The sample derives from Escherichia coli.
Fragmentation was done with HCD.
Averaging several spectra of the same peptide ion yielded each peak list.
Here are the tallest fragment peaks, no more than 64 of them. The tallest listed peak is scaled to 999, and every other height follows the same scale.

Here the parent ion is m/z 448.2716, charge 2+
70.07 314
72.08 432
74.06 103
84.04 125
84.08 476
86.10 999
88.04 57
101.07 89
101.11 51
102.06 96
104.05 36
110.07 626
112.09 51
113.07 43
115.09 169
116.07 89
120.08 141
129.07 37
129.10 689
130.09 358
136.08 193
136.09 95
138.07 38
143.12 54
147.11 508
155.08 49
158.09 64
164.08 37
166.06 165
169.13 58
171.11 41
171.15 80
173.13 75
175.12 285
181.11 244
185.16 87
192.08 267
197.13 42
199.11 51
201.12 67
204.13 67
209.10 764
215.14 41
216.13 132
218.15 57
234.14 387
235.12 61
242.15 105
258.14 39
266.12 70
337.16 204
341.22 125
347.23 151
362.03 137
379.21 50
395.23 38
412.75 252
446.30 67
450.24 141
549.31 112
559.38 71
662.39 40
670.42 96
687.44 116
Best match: AHQLVLSK, 0.99
Modifications: none; Molecular formula: C40H70N12O11; Calculated mass: 894.5287 Da; Bonds covered: 7 of 7; Order not fixed by the main ion series: none
Ions assigned:
70.07 314 ?
72.08 432 immonium V
74.06 103 ?
84.04 125 immonium Q-NH3
84.08 476 immonium K-NH3
86.10 999 immonium L/I
88.04 57 ?
101.07 89 immonium Q
101.11 51 immonium K
102.06 96 ?
104.05 36 ?
110.07 626 immonium H
112.09 51 ?
113.07 43 ?
115.09 169 ?
116.07 89 ?
120.08 141 ?
129.07 37 ?
129.10 689 y1-H2O
130.09 358 y1-NH3
136.08 193 ?
136.09 95 ?
138.07 38 ?
143.12 54 ?
147.11 508 y1
155.08 49 ?
158.09 64 ?
164.08 37 ?
166.06 165 ?
169.13 58 ?
171.11 41 ?
171.15 80 ?
173.13 75 internal LS-CO
175.12 285 ?
181.11 244 a2
185.16 87 ?
192.08 267 ?
197.13 42 ?
199.11 51 ?
201.12 67 internal LS
204.13 67 ?
209.10 764 b2
215.14 41 y4-NH3^2+
216.13 132 y2-H2O
218.15 57 ?
234.14 387 y2
235.12 61 ?
242.15 105 internal QL
258.14 39 ?
266.12 70 internal HQ
337.16 204 b3
341.22 125 internal QLV
347.23 151 y3
362.03 137 ?
379.21 50 internal HQL
395.23 38 ?
412.75 252 y7^2+
446.30 67 y4
450.24 141 b4
549.31 112 b5
559.38 71 y5
662.39 40 ?
670.42 96 y6-NH3
687.44 116 y6